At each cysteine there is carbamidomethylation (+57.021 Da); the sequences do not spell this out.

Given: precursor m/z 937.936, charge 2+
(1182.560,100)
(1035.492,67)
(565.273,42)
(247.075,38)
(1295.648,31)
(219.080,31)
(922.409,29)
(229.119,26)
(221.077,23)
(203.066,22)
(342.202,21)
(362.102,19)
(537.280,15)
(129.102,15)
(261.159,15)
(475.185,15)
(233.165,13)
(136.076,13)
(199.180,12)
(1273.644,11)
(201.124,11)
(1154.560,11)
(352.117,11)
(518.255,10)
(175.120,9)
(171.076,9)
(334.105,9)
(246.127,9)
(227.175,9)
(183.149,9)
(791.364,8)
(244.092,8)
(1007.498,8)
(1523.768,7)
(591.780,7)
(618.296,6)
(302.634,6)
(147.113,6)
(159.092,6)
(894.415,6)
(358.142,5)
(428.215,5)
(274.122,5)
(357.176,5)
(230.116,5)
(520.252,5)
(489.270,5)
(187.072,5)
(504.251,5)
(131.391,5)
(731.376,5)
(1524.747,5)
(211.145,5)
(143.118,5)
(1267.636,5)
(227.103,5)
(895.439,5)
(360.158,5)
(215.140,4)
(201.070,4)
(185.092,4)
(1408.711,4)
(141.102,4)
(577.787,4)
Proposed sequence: DAGLAHPEMLFILDMDS
Reliability: 0.99
Other contenders: none
Modified residues: none | Formula: C82H127N19O27S2 | Matched intensity: 80% | Cleavages seen: 13 of 16 | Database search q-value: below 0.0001 | Protein match: FAS associated factor 2 (EmuJ_001033500, A0A068YK11) | Location: 454-470 | Protein's organism: Echinococcus multilocularis
Matched peaks:
- b11, 1182.56
- b10, 1035.49
- b6, 565.27
- int. DM, 247.08
- b12, 1295.65
- int. DM-28, 219.08
- b9, 922.41
- int. LD, 229.12
- y2, 221.08
- y2-18, 203.07
- int. ILD, 342.20
- int. DMD, 362.10
- a6, 537.28
- int. LF, 261.16
- int. LDMD, 475.19
- int. LF-28, 233.17
- int. IL-28, 199.18
- int. LD-28, 201.12
- a11, 1154.56
- y3, 352.12
- b10(2+), 518.26
- y3-18, 334.11
- int. IL, 227.18
- b8, 791.36
- b3, 244.09
- a10, 1007.50
- b14, 1523.77
- b11(2+), 591.78
- int. PEMLF, 618.30
- a9, 894.42
- int. PEM, 358.14
- b5, 428.22
- b4, 357.18
- int. FILD, 489.27
- b2, 187.07
- int. PEMLFI, 731.38
- int. PE, 227.10
- int. LDM, 360.16
- b13, 1408.71

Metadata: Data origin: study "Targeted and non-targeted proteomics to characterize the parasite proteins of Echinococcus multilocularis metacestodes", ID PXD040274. Material from Echinococcus multilocularis was analysed. Sample details: material: metacestode vesicle tissue; method: nanoLC C18, Q Exactive, data-dependent label-free. The sample was digested using trypsin. Fragmented using HCD.